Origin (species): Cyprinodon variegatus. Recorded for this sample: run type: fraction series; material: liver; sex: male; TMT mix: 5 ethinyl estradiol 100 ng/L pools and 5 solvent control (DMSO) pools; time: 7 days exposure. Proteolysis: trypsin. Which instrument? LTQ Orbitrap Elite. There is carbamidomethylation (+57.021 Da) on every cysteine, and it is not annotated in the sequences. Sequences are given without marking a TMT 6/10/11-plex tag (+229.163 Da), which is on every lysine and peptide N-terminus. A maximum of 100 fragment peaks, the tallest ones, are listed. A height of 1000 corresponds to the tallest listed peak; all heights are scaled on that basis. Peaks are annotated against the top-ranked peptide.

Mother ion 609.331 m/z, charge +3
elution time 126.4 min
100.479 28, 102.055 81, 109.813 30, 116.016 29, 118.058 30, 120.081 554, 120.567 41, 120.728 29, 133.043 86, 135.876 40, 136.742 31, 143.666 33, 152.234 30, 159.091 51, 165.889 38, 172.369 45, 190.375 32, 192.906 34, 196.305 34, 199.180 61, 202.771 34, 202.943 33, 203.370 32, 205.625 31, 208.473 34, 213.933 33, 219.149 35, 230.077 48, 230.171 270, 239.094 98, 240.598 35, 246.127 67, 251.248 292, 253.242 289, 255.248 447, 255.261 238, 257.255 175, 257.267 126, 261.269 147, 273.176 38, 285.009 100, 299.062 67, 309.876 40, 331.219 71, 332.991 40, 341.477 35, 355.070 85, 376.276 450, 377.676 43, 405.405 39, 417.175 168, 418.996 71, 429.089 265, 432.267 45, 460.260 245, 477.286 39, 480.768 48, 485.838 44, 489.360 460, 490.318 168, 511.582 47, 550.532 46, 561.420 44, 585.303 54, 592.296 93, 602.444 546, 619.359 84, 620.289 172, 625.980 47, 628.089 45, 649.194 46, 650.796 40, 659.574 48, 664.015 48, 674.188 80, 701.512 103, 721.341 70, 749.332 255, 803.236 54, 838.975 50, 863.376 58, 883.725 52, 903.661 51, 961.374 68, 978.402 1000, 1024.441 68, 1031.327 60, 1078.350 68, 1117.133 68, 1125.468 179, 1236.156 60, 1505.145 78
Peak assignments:
ion	m/z
immonium E	102.06
immonium F	120.08
immonium C(cam)	133.04
int(ND)	230.08
tag ion	230.17
b1	331.22
y1	376.28
a2	432.27
b2	460.26
y2	489.36
a3	592.30
y3	602.44
b3	620.29
y4	701.51
a4	721.34
b4	749.33
b5	863.38
b6-NH3	961.37
b6	978.40
b7	1125.47
Assignment: TECENDFVLIK (confidence 0.99)
Modifications: only the fixed ones
Chemical formula: C75[13C]8H134N16[15N]2O25S
Theoretical neutral mass: 1824.9697 Da
Backbone bonds with an ion: 10 of 10
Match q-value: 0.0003
Observed mass: 1824.971 Da
Residues the ladder does not order: none